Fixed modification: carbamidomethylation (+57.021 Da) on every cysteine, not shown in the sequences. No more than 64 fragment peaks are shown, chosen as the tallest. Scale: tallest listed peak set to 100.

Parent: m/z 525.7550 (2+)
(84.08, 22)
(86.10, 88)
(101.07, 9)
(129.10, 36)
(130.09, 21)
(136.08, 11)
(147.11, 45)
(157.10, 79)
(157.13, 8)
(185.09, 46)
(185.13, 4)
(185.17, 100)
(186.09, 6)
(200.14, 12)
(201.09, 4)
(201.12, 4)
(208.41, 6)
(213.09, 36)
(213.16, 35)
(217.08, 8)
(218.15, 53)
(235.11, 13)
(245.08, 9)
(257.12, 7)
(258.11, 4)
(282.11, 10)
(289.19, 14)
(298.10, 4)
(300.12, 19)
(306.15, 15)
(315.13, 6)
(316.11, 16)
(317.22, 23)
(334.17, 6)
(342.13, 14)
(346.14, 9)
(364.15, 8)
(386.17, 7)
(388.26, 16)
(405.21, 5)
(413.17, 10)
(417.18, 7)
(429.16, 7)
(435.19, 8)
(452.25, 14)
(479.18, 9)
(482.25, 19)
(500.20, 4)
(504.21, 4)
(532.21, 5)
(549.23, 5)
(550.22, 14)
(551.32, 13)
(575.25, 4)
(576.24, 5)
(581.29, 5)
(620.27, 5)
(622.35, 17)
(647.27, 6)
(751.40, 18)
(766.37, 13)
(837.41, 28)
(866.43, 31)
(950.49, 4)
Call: SPDEAYAVAK (near certain, 99%)
Mods: none
Error: -7.1 ppm
Intensity explained: 56%
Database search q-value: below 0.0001
Species: Felis catus
Residues whose order the peaks leave open: none
Fragment assignments:
(84.08, 22) = imm. K-17
(86.10, 88) = ?
(101.07, 9) = ?
(129.10, 36) = y1-18
(130.09, 21) = y1-17
(136.08, 11) = imm. Y
(147.11, 45) = y1
(157.10, 79) = a2
(157.13, 8) = ?
(185.09, 46) = b2
(185.13, 4) = ?
(185.17, 100) = ?
(186.09, 6) = ?
(200.14, 12) = y2-18
(201.09, 4) = ?
(201.12, 4) = y2-17
(208.41, 6) = ?
(213.09, 36) = ?
(213.16, 35) = ?
(217.08, 8) = ?
(218.15, 53) = y2
(235.11, 13) = ?
(245.08, 9) = ?
(257.12, 7) = ?
(258.11, 4) = ?
(282.11, 10) = b3-18
(289.19, 14) = ?
(298.10, 4) = int. DEA-18
(300.12, 19) = b3
(306.15, 15) = int. AYA
(315.13, 6) = ?
(316.11, 16) = int. DEA
(317.22, 23) = y3
(334.17, 6) = ?
(342.13, 14) = int. PDE
(346.14, 9) = int. EAY-18
(364.15, 8) = int. EAY
(386.17, 7) = ?
(388.26, 16) = y4
(405.21, 5) = int. AYAV
(413.17, 10) = int. PDEA
(417.18, 7) = ?
(429.16, 7) = b4
(435.19, 8) = int. EAYA
(452.25, 14) = ?
(479.18, 9) = int. DEAY
(482.25, 19) = y9(2+)
(500.20, 4) = b5
(504.21, 4) = ?
(532.21, 5) = ?
(549.23, 5) = ?
(550.22, 14) = ?
(551.32, 13) = y5
(575.25, 4) = ?
(576.24, 5) = ?
(581.29, 5) = ?
(620.27, 5) = ?
(622.35, 17) = y6
(647.27, 6) = int. PDEAYA
(751.40, 18) = y7
(766.37, 13) = ?
(837.41, 28) = ?
(866.43, 31) = y8
(950.49, 4) = ?

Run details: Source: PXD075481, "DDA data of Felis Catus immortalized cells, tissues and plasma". The sample was obtained from Felis catus. Sample details: material: brain tissue; health: healthy. The proteins underwent trypsin digestion. The mass spectrometer used was Q Exactive HF, with HCD as the fragmentation method.